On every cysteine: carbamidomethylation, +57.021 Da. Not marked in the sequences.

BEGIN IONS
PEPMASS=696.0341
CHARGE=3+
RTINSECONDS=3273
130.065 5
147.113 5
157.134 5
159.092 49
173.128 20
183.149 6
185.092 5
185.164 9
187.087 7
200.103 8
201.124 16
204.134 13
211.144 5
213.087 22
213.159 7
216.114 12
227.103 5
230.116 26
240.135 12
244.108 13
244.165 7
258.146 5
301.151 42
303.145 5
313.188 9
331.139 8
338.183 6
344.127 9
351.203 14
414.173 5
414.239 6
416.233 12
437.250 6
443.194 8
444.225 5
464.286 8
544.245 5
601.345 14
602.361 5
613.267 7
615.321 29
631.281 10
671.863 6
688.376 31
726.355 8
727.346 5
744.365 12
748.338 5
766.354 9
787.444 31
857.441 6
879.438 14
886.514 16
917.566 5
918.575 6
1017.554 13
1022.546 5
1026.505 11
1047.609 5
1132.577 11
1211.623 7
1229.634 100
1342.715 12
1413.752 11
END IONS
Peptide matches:
1) ISGWTQALPDMVVSHLFGK (99%)
Modifications: none; Formula: C96H148N24O26S; Theoretical neutral mass: 2085.0717 Da; Precursor error: +4.2 ppm; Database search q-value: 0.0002; Protein: Protein NDRG1 (NDRG1, Q3SYX0); Residues: 180-198; Taxon: Bos taurus
Ions assigned: 147.113 y1, 204.134 y2, 351.203 y3, 464.286 y4, 601.345 y5, 688.376 y6, 787.444 y7, 886.514 y8, 1017.554 y9, 1132.577 y10, 1229.634 y11, 615.321 y11++, 1342.715 y12, 671.863 y12++, 1413.752 y13, 201.124 b2, 258.146 b3, 444.225 b4, 744.365 b7, 1211.623 y11-H2O, 240.135 b3-H2O, 726.355 b7-H2O, 727.346 b7-NH3, 173.128 a2, 183.149 internal LP-CO, 185.092 internal PD-CO, 200.103 internal QA, 211.144 internal LP, 213.087 internal PD, 216.114 internal GW-CO, 230.116 internal TQ, 244.108 internal GW, 301.151 internal TQA, 313.188 internal QAL, 331.139 internal SGW, 338.183 internal SHL, 344.127 internal PDM, 437.250 internal VSHL, 443.194 internal PDMV, 159.092 W immonium

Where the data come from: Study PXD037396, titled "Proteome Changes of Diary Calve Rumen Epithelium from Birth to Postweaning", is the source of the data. The sample was prepared from Bos taurus. Rumen epithelium ground in liquid nitrogen, lysed in urea buffer, reduced, alkylated, acetone precipitated, trypsin digested and C18 desalted. Label-free nanoLC-MS/MS on a C18 column with a Q Exactive HF, data-dependent top-40 HCD. The sample: strain: Holstein; material: rumen epithelium. The protease used was trypsin. Fragment spectra were generated by HCD and measured on Q Exactive HF.